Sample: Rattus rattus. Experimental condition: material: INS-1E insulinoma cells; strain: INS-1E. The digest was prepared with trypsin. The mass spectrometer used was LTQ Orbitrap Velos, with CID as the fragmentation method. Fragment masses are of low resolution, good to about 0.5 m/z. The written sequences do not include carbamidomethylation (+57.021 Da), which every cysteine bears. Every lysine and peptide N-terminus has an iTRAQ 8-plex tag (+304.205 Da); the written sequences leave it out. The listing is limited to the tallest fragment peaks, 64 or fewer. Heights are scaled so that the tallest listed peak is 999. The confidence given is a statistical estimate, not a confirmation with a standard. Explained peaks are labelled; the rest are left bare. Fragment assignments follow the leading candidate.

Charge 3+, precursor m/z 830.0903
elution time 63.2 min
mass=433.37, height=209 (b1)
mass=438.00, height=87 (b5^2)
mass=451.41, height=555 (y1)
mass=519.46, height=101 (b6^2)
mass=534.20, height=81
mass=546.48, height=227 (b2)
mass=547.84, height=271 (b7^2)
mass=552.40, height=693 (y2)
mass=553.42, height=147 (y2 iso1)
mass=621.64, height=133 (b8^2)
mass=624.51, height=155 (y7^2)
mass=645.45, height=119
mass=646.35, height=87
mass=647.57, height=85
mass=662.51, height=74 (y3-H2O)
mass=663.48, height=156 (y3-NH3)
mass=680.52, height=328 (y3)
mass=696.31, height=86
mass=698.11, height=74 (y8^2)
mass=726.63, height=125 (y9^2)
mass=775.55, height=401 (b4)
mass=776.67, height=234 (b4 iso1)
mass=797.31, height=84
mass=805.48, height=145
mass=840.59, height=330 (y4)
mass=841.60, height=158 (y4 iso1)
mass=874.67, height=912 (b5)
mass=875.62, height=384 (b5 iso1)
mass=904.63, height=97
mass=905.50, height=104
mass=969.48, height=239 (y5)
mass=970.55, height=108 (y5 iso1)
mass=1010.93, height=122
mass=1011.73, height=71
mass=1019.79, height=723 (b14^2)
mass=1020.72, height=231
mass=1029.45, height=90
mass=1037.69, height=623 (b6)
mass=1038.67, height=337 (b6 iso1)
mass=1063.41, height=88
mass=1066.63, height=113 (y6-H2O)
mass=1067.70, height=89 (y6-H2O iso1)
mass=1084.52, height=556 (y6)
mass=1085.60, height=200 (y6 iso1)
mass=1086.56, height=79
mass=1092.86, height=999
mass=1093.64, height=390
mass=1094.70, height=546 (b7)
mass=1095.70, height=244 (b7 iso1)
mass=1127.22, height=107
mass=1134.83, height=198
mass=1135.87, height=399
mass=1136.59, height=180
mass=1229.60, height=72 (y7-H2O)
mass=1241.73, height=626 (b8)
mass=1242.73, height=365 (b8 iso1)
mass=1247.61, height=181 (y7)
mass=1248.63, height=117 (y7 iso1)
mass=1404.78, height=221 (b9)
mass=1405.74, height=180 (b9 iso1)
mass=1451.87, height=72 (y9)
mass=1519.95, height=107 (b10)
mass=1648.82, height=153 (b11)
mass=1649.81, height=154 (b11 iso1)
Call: QITQVYGFYDECQTK, 99%
Chemical formula: C97[13C]14H170N26[15N]2O34S
Monoisotopic mass: 2487.2565 Da
Precursor mass error: -3.0 ppm
Bonds covered: 13 of 14
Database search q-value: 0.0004
From protein: Serine/threonine-protein phosphatase 6 catalytic subunit (Ppp6c, Q64620)
Residues the ladder does not order: T3-Q4